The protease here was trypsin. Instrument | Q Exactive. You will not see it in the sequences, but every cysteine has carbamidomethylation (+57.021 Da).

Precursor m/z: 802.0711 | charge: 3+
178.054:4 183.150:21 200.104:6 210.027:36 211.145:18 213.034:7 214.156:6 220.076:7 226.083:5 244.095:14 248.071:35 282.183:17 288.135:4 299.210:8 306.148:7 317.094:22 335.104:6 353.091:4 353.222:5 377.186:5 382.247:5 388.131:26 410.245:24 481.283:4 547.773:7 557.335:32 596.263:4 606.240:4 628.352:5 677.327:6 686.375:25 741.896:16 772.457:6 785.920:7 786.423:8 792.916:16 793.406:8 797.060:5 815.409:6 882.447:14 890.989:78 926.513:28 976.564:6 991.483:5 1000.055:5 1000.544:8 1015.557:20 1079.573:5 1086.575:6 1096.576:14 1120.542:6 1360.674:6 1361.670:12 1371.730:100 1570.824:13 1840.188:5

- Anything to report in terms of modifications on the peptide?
  No, none.

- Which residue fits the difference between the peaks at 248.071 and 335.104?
  The gap is 87.033, which matches serine (S), residue mass 87.032.

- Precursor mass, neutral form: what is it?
  The value is 2403.191 Da, the product of (m/z − 1.00728) and 3.

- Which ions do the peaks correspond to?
    183.150 int(PI-CO)
  200.104 int(AQ)
  211.145 int(PI)
  220.076 a2
  248.071 b2
  282.183 int(API)
  288.135 int(SAF-H2O)
  306.148 int(SAF)
  317.094 b3-H2O
  335.104 b3
  353.222 int(APIA)
  377.186 int(SAFA)
  388.131 b4-H2O
  410.245 int(PIAQ)
  557.335 y5
  606.240 b6-H2O
  686.375 y13^2+
  741.896 y14-NH3^2+
  772.457 y7
  785.920 y15^2+
  786.423 y15^2+ 13C
  890.989 y17^2+
  926.513 y18^2+
  1000.055 y19^2+
  1015.557 y9
  1086.575 y10
  1120.542 b22-H2O^2+
  1371.730 y13
  1570.824 y15

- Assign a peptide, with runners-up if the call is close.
  1. SCSAFAPIAQPSTAGWSKPALEK [0.99]

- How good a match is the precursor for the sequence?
  The calculated m/z equals 802.0704; accordingly, the error equals +0.9 ppm.

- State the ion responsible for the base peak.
  Identity of m/z 1371.730: y13 - the last 13 residues (PSTAGWSKPALEK), charge 1+.